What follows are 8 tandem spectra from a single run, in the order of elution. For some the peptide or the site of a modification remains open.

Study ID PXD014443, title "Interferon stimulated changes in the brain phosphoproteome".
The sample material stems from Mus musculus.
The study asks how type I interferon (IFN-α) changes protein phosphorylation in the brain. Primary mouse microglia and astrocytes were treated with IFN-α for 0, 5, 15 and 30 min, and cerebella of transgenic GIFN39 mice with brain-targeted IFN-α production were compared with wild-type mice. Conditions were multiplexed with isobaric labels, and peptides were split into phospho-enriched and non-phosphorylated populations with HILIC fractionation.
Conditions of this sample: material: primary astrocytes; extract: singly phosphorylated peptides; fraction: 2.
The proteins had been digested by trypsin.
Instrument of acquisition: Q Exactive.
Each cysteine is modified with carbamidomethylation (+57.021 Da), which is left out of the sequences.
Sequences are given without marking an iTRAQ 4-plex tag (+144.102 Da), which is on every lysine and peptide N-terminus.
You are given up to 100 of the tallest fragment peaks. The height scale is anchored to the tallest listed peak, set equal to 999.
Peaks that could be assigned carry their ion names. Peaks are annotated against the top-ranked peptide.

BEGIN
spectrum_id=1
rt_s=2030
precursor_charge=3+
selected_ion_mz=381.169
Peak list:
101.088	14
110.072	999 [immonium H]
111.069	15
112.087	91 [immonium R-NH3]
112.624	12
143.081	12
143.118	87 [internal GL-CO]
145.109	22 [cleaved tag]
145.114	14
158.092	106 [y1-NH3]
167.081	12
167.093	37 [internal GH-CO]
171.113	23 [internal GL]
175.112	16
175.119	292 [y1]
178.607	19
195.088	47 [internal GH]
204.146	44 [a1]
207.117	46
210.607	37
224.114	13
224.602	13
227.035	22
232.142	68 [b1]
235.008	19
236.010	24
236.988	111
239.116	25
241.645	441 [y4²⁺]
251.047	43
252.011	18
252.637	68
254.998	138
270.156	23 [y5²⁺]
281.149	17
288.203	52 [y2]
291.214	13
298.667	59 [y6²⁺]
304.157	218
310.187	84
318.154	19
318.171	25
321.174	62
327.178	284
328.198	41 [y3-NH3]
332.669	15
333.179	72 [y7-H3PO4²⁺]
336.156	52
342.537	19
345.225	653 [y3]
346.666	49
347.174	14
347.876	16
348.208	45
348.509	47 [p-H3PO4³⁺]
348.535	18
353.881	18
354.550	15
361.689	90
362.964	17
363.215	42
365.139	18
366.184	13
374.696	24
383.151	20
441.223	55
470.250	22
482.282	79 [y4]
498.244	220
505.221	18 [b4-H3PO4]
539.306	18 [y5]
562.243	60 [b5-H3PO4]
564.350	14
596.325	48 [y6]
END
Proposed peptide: SM(ox)S(ph)GGHGLR
Estimated probability: 0.95
Close rivals: S(ph)M(ox)SGGHGLR, probability 0.05
The fragments leave the site open.
Mods: oxidation on M2 and phosphorylation on S3

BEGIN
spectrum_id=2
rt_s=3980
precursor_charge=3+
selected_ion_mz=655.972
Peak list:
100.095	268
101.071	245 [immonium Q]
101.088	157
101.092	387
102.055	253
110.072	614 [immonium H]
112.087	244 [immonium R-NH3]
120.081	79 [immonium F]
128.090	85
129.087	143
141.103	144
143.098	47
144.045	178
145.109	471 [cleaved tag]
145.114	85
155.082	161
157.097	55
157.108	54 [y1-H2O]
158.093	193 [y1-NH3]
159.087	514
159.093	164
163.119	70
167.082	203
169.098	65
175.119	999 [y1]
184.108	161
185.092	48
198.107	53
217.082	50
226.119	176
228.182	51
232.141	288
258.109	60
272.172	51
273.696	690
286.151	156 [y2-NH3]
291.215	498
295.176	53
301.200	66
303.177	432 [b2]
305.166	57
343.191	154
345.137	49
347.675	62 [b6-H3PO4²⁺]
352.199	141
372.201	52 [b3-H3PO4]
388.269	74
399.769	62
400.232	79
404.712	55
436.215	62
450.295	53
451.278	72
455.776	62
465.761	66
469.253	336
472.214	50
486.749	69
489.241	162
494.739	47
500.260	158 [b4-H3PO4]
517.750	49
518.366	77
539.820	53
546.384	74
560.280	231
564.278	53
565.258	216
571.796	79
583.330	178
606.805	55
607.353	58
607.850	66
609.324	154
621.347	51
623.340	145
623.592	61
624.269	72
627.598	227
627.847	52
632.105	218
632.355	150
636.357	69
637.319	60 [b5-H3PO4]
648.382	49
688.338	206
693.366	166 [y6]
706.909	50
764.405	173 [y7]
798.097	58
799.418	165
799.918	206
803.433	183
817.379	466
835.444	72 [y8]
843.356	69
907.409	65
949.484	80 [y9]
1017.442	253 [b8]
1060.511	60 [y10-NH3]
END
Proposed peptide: TGS(ph)QHGPQNAAAATFQR
Estimated probability: 0.60
Close rivals: T(ph)GSQHGPQNAAAATFQR, probability 0.35
The fragments leave the site open.

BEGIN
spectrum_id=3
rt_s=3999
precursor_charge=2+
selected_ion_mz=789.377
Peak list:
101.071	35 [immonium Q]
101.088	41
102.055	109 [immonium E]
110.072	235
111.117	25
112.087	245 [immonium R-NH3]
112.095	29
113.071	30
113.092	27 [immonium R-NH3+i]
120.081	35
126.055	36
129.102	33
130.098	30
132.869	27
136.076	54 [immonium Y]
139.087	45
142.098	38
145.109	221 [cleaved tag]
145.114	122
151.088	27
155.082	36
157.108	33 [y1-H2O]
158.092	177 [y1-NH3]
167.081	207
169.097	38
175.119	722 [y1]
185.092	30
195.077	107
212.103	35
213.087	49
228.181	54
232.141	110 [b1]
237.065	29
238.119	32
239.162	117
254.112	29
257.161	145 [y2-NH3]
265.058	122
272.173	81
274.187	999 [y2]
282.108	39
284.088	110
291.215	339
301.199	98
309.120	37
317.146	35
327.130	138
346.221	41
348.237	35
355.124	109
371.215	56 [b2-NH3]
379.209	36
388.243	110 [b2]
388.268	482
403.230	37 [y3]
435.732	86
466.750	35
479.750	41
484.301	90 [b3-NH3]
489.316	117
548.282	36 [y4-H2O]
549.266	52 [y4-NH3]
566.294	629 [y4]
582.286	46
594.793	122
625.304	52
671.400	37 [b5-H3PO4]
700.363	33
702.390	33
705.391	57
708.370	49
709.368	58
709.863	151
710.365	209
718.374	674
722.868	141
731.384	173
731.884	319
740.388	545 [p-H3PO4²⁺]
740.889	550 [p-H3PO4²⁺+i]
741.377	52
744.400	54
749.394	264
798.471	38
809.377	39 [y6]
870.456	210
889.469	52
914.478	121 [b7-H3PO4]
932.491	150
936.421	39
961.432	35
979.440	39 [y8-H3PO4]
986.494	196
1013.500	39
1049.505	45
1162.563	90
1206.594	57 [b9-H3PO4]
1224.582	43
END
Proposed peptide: SRLTS(ph)QDYEVR
Estimated probability: 0.70
Close rivals: SRLT(ph)SQDYEVR, probability 0.30
The fragments leave the site open.

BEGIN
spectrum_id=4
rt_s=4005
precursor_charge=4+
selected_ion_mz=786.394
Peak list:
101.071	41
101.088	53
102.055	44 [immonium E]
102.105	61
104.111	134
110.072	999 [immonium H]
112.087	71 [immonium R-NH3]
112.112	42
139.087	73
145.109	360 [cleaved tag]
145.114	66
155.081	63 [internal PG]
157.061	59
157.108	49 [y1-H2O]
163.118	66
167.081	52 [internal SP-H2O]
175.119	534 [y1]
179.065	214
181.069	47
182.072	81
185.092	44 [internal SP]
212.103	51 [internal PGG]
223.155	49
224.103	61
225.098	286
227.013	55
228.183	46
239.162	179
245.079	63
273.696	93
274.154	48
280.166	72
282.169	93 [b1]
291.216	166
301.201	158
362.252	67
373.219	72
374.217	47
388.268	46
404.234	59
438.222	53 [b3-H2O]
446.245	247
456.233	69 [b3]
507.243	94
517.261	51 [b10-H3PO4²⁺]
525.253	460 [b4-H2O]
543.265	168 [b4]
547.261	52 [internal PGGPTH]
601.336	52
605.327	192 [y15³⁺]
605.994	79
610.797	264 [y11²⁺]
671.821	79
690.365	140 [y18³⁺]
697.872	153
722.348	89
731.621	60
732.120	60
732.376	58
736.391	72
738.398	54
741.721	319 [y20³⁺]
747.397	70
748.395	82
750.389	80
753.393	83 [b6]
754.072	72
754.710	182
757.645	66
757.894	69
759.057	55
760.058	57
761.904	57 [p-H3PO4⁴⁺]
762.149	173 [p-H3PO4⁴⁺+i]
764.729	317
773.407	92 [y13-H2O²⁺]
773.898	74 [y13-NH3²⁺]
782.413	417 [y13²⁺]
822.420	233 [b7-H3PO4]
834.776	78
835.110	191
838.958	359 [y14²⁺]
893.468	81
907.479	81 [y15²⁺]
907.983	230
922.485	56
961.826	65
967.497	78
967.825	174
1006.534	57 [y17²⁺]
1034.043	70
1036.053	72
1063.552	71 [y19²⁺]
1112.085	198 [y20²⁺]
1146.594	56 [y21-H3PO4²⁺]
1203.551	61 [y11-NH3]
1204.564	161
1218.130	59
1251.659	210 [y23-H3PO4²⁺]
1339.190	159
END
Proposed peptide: HSSSPLS(ph)PGGPTHLAKPTATSSSERER
Estimated probability: 0.98
Mods: phosphorylation on S7

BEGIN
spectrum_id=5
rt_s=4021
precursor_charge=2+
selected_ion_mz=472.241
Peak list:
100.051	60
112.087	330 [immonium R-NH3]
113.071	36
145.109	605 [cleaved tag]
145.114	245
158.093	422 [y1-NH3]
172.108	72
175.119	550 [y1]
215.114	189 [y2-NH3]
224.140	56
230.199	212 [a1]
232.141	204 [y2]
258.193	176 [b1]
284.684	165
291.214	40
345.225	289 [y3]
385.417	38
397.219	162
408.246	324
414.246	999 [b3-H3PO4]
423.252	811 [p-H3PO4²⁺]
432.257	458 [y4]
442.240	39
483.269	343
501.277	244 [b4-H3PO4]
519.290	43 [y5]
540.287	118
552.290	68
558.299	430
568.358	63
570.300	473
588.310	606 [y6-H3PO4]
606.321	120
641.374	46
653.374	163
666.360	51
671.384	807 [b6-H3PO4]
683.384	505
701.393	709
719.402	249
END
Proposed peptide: LS(ph)SSLGR
Estimated probability: 0.45
Close rivals: IS(ph)SSLGR, probability 0.25; LSS(ph)SLGR, probability 0.20; LS(ph)SSGLR, probability 0.05

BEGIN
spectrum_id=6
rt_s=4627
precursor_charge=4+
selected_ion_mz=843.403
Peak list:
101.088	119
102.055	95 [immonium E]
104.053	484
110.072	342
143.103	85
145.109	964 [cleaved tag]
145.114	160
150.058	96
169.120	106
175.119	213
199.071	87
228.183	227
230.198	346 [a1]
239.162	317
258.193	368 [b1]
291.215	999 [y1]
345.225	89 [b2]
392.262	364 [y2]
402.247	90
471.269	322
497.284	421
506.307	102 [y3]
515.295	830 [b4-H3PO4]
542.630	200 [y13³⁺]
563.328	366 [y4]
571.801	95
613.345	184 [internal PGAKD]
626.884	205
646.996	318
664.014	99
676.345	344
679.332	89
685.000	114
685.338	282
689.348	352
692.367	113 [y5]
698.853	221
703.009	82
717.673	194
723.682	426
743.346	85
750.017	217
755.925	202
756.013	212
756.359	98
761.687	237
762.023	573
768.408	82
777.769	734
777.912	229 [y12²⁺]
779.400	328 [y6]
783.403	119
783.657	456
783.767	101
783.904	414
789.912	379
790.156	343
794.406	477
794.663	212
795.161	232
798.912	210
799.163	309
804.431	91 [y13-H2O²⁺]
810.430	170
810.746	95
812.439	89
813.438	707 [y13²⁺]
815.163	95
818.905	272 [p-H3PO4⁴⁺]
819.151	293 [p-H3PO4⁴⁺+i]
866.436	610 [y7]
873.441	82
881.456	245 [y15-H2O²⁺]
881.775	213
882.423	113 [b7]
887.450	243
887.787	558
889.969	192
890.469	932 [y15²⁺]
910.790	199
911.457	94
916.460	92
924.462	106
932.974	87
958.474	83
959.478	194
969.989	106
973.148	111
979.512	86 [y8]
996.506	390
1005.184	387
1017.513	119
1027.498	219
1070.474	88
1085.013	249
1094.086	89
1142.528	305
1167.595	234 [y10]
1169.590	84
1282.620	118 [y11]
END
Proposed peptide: LSTS(ph)PATRDEAAS(ph)PGAKDTSLSSEGNTK
Estimated probability: 0.75
Close rivals: LST(ph)SPATRDEAAS(ph)PGAKDTSLSSEGNTK, probability 0.10; LSTS(ph)PAT(ph)RDEAASPGAKDTSLSSEGNTK, probability 0.05
The fragments leave the site open.

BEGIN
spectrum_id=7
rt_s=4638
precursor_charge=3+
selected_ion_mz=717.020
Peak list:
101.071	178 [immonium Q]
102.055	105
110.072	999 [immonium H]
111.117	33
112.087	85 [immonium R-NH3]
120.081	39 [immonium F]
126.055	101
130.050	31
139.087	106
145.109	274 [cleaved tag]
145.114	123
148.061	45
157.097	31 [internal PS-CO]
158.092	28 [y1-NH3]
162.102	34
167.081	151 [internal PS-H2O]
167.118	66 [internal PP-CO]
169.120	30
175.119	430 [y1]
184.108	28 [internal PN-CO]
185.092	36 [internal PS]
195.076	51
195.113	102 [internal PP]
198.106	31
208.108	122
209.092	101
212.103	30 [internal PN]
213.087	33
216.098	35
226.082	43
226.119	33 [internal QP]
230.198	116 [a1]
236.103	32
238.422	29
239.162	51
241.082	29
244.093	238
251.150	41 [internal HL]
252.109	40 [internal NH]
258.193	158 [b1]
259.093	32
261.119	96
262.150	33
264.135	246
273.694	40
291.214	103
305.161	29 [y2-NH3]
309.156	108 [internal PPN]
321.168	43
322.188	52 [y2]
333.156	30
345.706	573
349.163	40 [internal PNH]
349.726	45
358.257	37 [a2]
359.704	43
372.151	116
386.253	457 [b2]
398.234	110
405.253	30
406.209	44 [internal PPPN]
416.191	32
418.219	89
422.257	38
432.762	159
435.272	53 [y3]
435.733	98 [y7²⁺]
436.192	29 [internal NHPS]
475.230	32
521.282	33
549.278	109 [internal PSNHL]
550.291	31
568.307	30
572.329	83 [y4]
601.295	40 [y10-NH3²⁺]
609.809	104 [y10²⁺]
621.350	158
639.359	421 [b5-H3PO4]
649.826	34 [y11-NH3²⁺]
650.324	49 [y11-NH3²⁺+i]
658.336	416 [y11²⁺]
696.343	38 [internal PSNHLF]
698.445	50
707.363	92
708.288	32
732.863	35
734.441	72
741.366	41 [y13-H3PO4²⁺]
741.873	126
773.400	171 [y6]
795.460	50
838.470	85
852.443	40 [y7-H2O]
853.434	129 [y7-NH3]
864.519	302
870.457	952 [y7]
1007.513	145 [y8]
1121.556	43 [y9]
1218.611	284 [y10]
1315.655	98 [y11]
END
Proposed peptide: IQPSS(ph)PPPNHPSNHLFR
Estimated probability: 0.85
Close rivals: IQPS(ph)SPPPNHPSNHLFR, probability 0.10
The fragments leave the site open.
Mods: phosphorylation on S5

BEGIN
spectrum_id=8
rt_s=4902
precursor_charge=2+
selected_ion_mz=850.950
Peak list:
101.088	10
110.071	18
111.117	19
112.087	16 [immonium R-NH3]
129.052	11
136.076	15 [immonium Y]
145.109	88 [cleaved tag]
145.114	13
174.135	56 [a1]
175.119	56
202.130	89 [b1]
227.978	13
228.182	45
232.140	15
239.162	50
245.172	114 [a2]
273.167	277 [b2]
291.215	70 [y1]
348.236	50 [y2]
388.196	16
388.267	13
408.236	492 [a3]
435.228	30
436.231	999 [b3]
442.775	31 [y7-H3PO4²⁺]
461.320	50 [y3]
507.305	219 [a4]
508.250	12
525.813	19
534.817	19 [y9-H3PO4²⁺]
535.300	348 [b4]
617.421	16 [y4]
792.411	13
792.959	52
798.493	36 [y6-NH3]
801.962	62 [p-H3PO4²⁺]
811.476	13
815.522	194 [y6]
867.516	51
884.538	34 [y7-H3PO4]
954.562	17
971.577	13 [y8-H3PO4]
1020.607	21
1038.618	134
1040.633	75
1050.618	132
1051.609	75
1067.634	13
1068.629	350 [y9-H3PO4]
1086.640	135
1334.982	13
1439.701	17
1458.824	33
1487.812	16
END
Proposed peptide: GAYVPSS(ph)PTRLGK
Estimated probability: 0.95
Mods: phosphorylation on S7